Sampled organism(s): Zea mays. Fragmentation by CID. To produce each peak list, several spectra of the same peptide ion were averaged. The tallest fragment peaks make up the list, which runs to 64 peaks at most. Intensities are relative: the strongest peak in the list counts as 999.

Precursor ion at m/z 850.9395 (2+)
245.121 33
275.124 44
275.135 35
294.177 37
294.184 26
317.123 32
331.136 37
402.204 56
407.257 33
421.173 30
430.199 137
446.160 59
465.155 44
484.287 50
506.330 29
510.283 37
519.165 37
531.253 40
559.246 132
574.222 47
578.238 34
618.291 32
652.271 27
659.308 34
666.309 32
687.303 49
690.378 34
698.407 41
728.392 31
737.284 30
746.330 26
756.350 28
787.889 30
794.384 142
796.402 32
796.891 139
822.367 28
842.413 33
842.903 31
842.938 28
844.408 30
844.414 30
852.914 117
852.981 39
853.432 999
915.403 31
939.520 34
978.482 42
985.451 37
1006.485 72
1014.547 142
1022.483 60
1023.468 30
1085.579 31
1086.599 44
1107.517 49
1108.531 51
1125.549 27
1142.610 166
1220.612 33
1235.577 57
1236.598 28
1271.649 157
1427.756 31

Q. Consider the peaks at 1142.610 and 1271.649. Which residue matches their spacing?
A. Measured gap 129.039 versus residue mass 129.043: a match to glutamate (E).

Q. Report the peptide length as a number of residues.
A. Residue count: 15.

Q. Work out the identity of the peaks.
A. 294.184 y2; 407.257 y3; 506.330 y4; 1014.547 y8; 1085.579 y9; 1142.610 y10; 1271.649 y11; 1427.756 y13; 794.384 y14++; 331.136 b3; 430.199 b4; 559.246 b5; 687.303 b7; 402.204 a4; 531.253 a5; 659.308 a7; 842.413 precursor-NH3++; 317.123 int(C[Carbamidomethyl]GV); 446.160 int(C[Carbamidomethyl]GVE); 842.903 precursor-NH3++ 13C

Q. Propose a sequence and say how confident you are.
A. IC[Carbamidomethyl]GVEGAYPTFVLFK
P(correct): 0.99